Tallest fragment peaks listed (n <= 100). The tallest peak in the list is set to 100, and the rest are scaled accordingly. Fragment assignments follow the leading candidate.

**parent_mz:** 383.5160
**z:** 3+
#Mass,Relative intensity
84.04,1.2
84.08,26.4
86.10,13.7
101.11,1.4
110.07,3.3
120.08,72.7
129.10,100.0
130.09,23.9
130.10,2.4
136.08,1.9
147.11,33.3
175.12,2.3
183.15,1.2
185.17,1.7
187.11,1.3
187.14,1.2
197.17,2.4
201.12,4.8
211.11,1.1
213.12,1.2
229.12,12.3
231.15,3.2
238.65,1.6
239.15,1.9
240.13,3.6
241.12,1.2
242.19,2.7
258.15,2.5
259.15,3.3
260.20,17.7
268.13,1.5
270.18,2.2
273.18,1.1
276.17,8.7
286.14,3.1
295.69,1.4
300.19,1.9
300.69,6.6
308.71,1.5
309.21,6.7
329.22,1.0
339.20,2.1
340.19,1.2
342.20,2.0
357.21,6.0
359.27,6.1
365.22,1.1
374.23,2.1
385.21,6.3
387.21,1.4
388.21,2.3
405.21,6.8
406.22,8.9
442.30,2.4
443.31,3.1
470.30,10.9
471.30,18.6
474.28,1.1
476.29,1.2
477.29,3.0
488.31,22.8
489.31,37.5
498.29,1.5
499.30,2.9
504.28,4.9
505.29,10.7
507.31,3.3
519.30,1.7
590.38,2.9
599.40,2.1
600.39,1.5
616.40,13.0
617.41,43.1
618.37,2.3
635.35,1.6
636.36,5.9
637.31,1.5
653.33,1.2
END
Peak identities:
| m/z | ion |
|---|---|
| 84.08 | immonium K-NH3 |
| 86.10 | immonium L/I |
| 101.11 | immonium K |
| 120.08 | immonium F |
| 129.10 | y1-H2O |
| 130.09 | y1-NH3 |
| 147.11 | y1 |
| 187.14 | y3++ |
| 242.19 | y2-H2O |
| 260.20 | y2 |
| 300.69 | y5-NH3++ |
| 309.21 | y5++ |
| 374.23 | y6-NH3++ |
| 471.30 | int. LMIL |
| 505.29 | int. FLMI |
| 617.41 | y5 |
Leading candidate: S(ph)C(cam)GFLMILK
P(correct): 90%
PTMs: phosphorylation on S1 and carbamidomethylation on C2; Theoretical neutral mass: 1147.5171 Da; Error: +7.9 ppm; Bond coverage: 4 of 8; Residues whose order the peaks leave open: S1-F4, L5-M6

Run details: The sample was taken from Borreliella burgdorferi. Experimental condition: run type: fraction series; strain: B31-5A4; extract: total proteome, high pH reversed-phase fractionation; fraction: fraction 1.